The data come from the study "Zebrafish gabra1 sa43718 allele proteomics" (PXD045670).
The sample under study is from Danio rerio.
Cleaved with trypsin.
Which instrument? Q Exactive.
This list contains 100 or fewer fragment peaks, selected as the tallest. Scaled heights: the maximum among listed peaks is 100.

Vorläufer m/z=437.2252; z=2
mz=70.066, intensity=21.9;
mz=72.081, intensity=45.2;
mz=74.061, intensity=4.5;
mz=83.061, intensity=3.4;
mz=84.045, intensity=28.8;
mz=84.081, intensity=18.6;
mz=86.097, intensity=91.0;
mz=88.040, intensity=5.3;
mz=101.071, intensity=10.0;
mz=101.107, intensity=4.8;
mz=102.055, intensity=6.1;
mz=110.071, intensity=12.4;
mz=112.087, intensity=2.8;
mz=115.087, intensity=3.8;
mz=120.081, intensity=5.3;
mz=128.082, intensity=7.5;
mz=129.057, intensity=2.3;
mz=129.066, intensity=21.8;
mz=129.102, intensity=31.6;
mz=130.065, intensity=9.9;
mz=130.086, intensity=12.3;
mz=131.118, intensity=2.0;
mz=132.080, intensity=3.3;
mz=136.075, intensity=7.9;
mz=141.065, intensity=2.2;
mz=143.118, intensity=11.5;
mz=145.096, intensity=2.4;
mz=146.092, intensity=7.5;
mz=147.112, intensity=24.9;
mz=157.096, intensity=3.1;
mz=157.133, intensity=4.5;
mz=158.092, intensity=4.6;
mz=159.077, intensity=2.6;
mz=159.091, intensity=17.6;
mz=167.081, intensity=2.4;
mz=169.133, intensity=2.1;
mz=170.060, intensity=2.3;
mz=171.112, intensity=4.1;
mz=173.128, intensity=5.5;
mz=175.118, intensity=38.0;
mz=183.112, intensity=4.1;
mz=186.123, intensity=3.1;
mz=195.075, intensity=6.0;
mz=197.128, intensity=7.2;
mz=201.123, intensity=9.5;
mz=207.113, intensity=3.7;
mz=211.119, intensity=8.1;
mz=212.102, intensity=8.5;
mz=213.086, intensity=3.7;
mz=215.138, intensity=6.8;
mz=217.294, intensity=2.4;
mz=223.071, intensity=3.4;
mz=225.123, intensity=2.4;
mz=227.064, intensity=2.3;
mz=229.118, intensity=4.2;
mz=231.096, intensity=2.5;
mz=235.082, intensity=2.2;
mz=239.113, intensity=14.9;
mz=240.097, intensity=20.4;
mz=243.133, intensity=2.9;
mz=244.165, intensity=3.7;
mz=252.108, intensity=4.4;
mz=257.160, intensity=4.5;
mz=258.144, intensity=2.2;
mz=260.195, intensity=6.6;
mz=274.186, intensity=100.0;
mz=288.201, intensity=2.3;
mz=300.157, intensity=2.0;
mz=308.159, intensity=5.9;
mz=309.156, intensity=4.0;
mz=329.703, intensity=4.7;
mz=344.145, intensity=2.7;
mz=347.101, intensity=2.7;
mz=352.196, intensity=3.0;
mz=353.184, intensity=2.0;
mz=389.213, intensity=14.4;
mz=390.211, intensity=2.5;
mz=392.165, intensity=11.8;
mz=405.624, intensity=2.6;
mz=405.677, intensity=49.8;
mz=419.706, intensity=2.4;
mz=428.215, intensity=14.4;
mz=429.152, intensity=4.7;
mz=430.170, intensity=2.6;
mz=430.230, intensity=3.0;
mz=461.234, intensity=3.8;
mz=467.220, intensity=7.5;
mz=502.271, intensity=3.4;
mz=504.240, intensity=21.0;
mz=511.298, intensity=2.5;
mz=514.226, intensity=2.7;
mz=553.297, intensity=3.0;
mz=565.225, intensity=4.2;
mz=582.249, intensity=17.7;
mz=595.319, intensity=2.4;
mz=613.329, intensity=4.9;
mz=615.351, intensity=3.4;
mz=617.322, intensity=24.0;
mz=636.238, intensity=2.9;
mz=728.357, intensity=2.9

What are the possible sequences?
#1 QQLDDVR: very strong, 99%

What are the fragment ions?
y1 = 175.118, y2 = 274.186, y3 = 389.213, y4 = 504.240, y5 = 617.322, y1-17 = 158.092, y2-17 = 257.160, y5-18(2+) = 300.157, y6-17 = 728.357, b2-18 = 239.113, b2-17 = 240.097, b3-18 = 352.196, b3-17 = 353.184, b4-18 = 467.220, b5-18 = 582.249, a1 = 101.071, prec-18(2+) = 428.215, int. LD-28 = 201.123, int. LD = 229.118, int. LDD = 344.145, V immonium = 72.081, Q-17 immonium = 84.045, L/I immonium = 86.097, D immonium = 88.040, R-17 immonium = 112.087

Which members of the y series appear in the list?
y1, y2, y3, y4 and y5.

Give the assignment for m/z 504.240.
Ion y4 is the peak at m/z 504.240: the last 4 residues (DDVR), charge 1+.

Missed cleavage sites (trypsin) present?
None present.

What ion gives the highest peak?
The peak at m/z 274.186 comes from y2, that is, the last 2 residues (VR), charge 1+.